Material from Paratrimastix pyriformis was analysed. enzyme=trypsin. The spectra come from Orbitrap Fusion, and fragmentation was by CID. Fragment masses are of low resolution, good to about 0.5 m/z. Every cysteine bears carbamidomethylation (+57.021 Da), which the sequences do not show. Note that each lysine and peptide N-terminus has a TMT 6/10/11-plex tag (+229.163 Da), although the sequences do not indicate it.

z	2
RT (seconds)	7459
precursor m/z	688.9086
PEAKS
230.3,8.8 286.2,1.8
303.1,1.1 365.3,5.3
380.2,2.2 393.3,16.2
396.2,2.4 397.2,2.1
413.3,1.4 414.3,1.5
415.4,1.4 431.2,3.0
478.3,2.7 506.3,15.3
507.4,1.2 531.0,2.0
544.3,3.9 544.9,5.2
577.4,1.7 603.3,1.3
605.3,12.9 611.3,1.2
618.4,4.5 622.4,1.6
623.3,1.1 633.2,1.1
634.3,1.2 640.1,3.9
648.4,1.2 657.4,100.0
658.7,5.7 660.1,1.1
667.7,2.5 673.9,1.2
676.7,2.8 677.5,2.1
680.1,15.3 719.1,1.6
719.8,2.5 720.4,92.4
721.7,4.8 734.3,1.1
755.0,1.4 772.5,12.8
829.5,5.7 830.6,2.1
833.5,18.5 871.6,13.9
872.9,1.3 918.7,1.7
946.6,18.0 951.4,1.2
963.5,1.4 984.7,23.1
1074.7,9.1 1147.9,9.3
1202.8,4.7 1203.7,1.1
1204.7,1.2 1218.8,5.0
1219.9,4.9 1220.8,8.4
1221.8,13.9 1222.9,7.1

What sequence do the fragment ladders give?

Precursor record: m/z 688.9086 | charge 2+ | neutral mass 1375.803 Da.

y series | from C-terminus | start H2O + H+ (19.018):
y? 431.2: +412.2 = residues left unassigned
y? 544.3: +113.1 = L/I
y? 657.4: +113.1 = L/I
y? 772.5: +115.1 = D
y? 871.6: +99.1 = V
y? 984.7: +113.1 = L/I
Beyond the last y ion, up to the whole peptide (MH+): 392.1 = Y with the terminal +229.16

Reading from the N-terminal end, the b series starts at a proton (1.007):
b1 393.3: +392.3 = Y with the terminal +229.16
b2 506.3: +113.0 = L/I
b3 605.3: +99.0 = V
b4 720.4: +115.1 = D
b5 833.5: +113.1 = L/I
b6 946.6: +113.1 = L/I
b7 1074.7: +128.1 = Q
b8 1202.8: +128.1 = Q
From the last b ion up to MH+ less water: 156.0 = R

The matched peptide reads YLVDLLQQR and has a calculated mass of 1375.803 Da. The steps do not tell L from I, so the letters chosen there are not shown by the ladders.

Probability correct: 99%
Matched peaks:
m/z 365.3: a1
m/z 393.3: b1
m/z 431.2: y3
m/z 478.3: a2
m/z 506.3: b2
m/z 507.4: b2 iso1
m/z 544.3: y4
m/z 605.3: b3
m/z 657.4: y5
m/z 680.1: prec-H2O²⁺
m/z 720.4: b4
m/z 772.5: y6
m/z 833.5: b5
m/z 871.6: y7
m/z 946.6: b6
m/z 984.7: y8
m/z 1074.7: b7
m/z 1202.8: b8
m/z 1203.7: b8 iso1